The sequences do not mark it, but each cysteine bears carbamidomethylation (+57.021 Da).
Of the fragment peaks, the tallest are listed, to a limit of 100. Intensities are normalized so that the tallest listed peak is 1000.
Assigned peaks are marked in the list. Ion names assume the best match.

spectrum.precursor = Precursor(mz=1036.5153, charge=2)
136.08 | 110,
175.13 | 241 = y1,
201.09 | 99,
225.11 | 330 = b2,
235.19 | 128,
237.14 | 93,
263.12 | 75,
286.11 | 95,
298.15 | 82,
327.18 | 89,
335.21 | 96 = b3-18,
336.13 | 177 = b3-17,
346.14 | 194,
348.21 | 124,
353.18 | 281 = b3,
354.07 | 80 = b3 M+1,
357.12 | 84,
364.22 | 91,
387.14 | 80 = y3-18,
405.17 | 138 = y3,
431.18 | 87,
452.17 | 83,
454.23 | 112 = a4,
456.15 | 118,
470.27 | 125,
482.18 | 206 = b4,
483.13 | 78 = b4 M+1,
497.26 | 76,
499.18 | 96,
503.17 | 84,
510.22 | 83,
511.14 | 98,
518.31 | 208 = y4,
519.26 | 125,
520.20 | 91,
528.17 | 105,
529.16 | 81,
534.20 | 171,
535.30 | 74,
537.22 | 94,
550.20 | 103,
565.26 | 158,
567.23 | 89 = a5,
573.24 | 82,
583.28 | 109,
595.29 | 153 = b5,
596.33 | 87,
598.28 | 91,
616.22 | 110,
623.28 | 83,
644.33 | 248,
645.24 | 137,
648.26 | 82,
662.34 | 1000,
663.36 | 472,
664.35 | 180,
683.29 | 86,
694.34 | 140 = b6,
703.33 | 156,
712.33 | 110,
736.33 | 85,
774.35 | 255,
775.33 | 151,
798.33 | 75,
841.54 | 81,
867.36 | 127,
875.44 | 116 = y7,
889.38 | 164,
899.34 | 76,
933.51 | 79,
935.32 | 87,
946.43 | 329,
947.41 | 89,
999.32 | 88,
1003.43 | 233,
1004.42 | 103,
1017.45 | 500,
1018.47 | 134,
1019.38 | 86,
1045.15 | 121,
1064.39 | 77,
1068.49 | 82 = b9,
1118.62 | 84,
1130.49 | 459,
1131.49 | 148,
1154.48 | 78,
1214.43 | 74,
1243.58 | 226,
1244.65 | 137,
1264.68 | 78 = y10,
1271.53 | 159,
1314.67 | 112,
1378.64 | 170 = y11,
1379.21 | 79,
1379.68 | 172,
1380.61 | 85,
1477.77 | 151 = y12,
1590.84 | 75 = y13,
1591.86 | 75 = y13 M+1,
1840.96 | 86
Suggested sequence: SHQELVNFLENQDIMVR (firm)
Modified residues: none
Elemental formula: C89H142N26O29S
Monoisotopic mass: 2071.0157 Da
Share of listed intensity explained: 22%
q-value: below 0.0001
Protein's organism: Trichodesmium erythraeum

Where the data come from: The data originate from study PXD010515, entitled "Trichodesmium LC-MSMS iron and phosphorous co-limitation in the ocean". The material is from Trichodesmium erythraeum IMS101. The sample: strain: IMS101. Enzymatic digestion was performed using trypsin. The experiment used Orbitrap Fusion as its mass spectrometer. Expect fragment mass errors of up to 0.5 m/z.